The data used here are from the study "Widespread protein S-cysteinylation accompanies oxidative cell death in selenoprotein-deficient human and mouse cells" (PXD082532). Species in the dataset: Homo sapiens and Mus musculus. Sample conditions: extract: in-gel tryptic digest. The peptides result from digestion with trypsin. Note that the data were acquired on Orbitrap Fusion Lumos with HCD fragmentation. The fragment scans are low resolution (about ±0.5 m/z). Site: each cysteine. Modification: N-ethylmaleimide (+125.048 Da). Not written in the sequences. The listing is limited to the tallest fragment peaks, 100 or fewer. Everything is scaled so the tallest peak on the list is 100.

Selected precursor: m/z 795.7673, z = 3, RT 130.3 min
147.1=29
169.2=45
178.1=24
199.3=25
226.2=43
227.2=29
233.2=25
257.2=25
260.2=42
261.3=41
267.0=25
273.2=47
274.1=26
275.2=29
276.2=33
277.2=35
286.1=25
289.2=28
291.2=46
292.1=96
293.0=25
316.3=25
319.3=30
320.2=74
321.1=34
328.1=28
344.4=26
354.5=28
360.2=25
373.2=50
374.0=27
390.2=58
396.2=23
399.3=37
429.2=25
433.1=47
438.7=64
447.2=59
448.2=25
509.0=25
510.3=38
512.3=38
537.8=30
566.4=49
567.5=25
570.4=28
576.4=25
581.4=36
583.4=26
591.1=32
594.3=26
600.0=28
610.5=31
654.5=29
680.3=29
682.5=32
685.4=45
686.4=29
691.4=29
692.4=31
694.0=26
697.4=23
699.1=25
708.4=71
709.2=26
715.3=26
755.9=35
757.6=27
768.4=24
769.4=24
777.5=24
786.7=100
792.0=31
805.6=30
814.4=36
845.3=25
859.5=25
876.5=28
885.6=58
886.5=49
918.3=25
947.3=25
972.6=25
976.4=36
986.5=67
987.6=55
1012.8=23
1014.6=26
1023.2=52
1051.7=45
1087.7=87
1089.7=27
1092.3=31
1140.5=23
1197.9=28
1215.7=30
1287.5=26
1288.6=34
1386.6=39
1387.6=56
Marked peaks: {"y1": 147.1, "y2": 260.2, "a2": 291.2, "b2": 319.3, "y3": 373.2, "b3-H2O": 429.2, "b3": 447.2, "b3 M+1": 448.2, "b4": 594.3, "a5": 680.3, "y6": 685.4, "b11-H2O^2+ or b5-NH3": 691.4, "b5": 708.4, "b5 M+1": 709.2, "y13^2+": 755.9, "y7-H2O": 768.4, "y7": 786.7, "b7-NH3": 859.5, "b7": 876.5, "y8": 885.6, "y9": 986.5, "y10": 1087.7, "y11": 1215.7}
Assignment: [Acetyl]-LYQFNPAFFQTTVTAQILLK
Certainty: 0.55